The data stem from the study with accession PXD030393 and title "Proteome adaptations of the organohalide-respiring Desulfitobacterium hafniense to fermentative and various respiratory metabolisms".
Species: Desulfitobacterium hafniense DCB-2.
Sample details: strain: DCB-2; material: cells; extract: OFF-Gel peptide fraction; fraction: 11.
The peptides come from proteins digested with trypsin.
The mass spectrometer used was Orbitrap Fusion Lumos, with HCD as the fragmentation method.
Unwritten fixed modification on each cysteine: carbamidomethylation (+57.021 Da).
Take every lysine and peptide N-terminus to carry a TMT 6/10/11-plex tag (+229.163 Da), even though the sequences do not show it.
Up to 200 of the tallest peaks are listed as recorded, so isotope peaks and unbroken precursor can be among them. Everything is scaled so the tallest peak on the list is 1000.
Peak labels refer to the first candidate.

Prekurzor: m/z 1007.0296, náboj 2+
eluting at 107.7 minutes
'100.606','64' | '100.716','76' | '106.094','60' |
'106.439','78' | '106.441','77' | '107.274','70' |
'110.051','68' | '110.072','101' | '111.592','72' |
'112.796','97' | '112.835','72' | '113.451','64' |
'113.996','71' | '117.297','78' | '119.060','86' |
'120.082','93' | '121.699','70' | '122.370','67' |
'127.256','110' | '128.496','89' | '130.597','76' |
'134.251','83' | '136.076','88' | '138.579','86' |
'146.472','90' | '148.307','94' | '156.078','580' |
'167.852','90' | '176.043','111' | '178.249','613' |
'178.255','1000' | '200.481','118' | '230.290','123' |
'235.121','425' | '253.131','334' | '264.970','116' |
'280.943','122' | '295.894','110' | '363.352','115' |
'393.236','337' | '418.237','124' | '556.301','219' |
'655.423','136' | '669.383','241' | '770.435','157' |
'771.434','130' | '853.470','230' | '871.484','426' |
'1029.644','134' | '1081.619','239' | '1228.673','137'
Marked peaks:
m/z 156.078: y1 +H
m/z 253.131: y2 +P
m/z 393.236: b1 +Y
m/z 556.301: b2 +Y
m/z 669.383: b3 +I
m/z 770.435: b4 +T
m/z 871.484: b5 +T
m/z 1081.619: b7 +PI
m/z 235.121: y2-H2O
m/z 853.470: b5-H2O
m/z 110.072: imm H
m/z 120.082: imm F
m/z 136.076: imm Y
m/z 771.434: b4 iso1
Rank 1: YYITTPIFYPNASPH, 99%
Mods: only the fixed ones | Precursor mass error: +9.9 ppm | Share of listed intensity explained: 43% | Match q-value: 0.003 | Protein: Methionine--tRNA ligase (metG, B8FY31) | Location: 3-17 | Protein's organism: Desulfitobacterium hafniense | Observed mass: 2012.045 Da